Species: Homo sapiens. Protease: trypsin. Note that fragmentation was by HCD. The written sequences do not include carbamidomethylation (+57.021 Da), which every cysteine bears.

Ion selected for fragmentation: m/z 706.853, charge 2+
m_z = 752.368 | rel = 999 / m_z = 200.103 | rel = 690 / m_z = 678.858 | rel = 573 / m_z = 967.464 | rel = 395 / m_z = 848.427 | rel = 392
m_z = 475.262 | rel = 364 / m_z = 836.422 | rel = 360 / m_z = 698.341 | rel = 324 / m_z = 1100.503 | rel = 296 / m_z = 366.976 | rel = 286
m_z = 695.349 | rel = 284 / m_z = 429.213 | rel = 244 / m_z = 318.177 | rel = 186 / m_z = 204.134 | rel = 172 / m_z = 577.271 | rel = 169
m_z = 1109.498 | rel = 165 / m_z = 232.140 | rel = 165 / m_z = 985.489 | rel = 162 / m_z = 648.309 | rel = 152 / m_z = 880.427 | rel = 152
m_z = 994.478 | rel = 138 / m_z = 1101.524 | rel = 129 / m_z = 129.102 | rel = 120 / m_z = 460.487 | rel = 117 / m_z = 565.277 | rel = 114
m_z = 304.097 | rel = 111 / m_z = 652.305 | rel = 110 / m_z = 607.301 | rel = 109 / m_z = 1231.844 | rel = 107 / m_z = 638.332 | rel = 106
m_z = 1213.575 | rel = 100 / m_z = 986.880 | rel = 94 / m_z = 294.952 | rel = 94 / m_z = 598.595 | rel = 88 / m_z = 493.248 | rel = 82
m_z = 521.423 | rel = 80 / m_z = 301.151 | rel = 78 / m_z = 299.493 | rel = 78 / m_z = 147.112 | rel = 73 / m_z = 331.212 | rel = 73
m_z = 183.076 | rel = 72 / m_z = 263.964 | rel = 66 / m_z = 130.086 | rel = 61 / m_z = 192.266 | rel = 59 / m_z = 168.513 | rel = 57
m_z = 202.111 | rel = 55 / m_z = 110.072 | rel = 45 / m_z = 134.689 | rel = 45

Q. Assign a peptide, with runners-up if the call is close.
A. AQIN(deam)HSIAMQNGK
Assignment confidence: 0.99

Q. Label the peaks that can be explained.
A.
200.10  b2
967.46  b9
848.43  y8
836.42  b8
698.34  parent-17(2+)
1100.50  y10
429.21  y4-17
318.18  y3
204.13  y2
577.27  y5
985.49  y9
648.31  y6
129.10  y1-18
565.28  b5
652.31  b6
607.30  y11(2+)
1213.58  y11
493.25  y9(2+)
301.15  y3-17
147.11  y1
183.08  b2-17
130.09  y1-17
110.07  H immonium

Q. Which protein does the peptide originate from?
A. Myozenin-2 (MYOZ2, Q9NPC6), residues 79 to 91.

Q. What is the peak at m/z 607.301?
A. m/z 607.301 corresponds to y11(2+), i.e. the last 11 residues (INHSIAMQNGK), charge 2+.